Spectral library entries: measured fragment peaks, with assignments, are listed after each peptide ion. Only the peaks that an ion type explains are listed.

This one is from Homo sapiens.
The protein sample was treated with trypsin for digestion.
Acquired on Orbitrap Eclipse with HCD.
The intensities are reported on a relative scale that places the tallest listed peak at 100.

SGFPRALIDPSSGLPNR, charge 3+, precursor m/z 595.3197
120.0801	27	Imm-F
157.0964	4	int(PS-CO)
167.0810	4	int(PS-H2O)
175.1181	3	y(1)
185.0914	9	int(PS)
193.6100	3	y(3)(2+)
213.0858	2	int(DP)
282.1077	2	int(DPS-H2O)
292.1282	5	b(3)
300.1190	2	int(DPS)
313.1725	3	y(6)-H2O(2+)
365.2048	2	b(7)(2+)
369.1885	7	y(3)-NH3
386.2149	46	y(3)
405.2167	2	y(8)-H2O(2+)
414.2227	31	y(8)(2+)
442.2285	2	int(PSSGL)
471.7367	2	y(9)(2+)
479.2629	3	b(9)(2+)
499.2996	8	y(4)
556.3203	31	y(5)
562.2990	2	b(11)-H2O(2+)
571.3058	2	b(11)(2+)
616.3238	3	b(6)
625.3418	3	y(6)-H2O
643.3524	52	y(6)
666.3942	36	int(PRALID)
712.3732	4	b(7)-NH3
729.4058	21	b(7)
730.3880	47	y(7)
737.9111	3	y(14)-H2O(2+)
746.9152	15	y(14)(2+)
809.4284	8	y(8)-H2O
814.4915	10	a(8)
827.4379	44	y(8)
842.4890	27	b(8)
942.4672	5	y(9)
957.5161	100	b(9)
1123.5908	3	b(11)-H2O
1141.6022	3	b(11)
1285.6543	6	b(13)
Probability correct: 0.99

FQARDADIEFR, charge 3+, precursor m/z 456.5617
120.0805	100	Imm-F
158.0922	6	y(1)-NH3
175.1188	26	y(1)
259.1076	4	b(2)-NH3
276.1345	6	b(2)
305.1617	5	y(2)-NH3
322.1878	37	y(2)
433.2174	4	y(3)-H2O
451.2301	21	y(3)
546.7761	71	y(9)(2+)
564.3134	22	y(4)
601.8001	10	y(10)-H2O(2+)
602.2928	40	y(10)-NH3(2+)
610.8044	42	y(10)(2+)
679.3397	9	y(5)
750.3751	5	y(6)
804.3617	22	b(7)
865.4031	7	y(7)
Probability correct: 0.99